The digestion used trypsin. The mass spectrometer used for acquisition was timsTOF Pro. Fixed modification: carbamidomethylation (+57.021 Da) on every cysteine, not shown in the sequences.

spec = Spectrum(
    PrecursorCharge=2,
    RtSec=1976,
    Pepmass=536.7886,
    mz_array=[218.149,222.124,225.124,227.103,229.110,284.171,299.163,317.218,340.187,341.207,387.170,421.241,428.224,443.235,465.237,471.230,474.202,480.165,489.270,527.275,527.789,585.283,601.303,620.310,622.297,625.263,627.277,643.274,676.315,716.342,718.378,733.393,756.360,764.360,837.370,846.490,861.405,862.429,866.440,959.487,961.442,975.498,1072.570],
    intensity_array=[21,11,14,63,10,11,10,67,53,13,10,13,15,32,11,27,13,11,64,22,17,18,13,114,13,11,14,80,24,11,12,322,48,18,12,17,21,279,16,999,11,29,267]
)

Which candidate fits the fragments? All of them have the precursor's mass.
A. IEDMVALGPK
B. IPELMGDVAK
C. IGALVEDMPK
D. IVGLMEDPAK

Answer B: IPELMGDVAK.

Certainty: 0.99
Fragment ions:
- y_2, 218.149
- int(PE), 227.103
- y_3, 317.218
- b_3, 340.187
- int(PELM), 471.230
- y_5, 489.270
- p-H2O++, 527.789
- y_6, 620.310
- int(PELMGD), 643.274
- y_7, 733.393
- b_7, 756.360
- y_8, 862.429
- y_9, 959.487
- p, 1072.570